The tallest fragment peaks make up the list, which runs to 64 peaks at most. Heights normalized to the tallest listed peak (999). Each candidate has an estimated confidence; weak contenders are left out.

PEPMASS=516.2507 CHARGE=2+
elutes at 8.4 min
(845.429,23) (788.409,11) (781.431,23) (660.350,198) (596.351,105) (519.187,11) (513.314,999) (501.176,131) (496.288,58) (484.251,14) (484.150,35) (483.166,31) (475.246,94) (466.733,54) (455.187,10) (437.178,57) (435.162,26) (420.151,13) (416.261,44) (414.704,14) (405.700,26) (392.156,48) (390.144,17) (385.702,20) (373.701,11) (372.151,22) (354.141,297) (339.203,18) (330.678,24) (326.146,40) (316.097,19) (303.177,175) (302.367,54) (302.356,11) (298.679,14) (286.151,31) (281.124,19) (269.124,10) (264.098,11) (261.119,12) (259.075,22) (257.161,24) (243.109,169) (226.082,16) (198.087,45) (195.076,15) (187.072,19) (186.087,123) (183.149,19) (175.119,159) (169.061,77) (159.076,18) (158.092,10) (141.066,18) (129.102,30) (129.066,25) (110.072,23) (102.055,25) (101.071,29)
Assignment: EGGQM(ox)PIQR
Confidence: 99%
Lower-ranked matches: none
Mass error: +0.3 ppm; Cleavages seen: 7 of 8; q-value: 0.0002; Protein match: Large ribosomal subunit protein uL15 (rplO, Q5ZYM4); Location: 51-59; Taxon: Legionella pneumophila; Neutral mass: 1030.487 Da; Specificity: one end was not made by the enzyme; Residues the ladder does not order: E1-G2
Peak assignments: {"immonium Q": 101.07, "a1": 102.06, "y1-NH3": 158.09, "a2": 159.08, "b2-H2O": 169.06, "y1": 175.12, "internal-GQ": 186.09, "b2": 187.07, "b3-H2O": 226.08, "internal-GGQ": 243.11, "y4++": 257.16, "y2-NH3": 286.15, "y5-CH4SO++": 298.68, "y2": 303.18, "y5++": 330.68, "internal-PIQ": 339.20, "b4-H2O": 354.14, "b4": 372.15, "internal-GGQM(ox)": 390.14, "y7-NH3++": 414.70, "y3": 416.26, "b5-CH4SO": 455.19, "prec-CH4SO++": 484.25, "y4-NH3": 496.29, "b5-H2O": 501.18, "y4": 513.31, "b5": 519.19, "y5-CH4SO": 596.35, "y5": 660.35, "y7-CH4SO": 781.43, "y6": 788.41, "y7": 845.43}

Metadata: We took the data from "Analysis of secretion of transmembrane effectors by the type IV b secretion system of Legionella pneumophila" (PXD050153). The sample comes from Legionella pneumophila. The peptides result from digestion with trypsin. MS/MS on Q Exactive, fragmentation by HCD.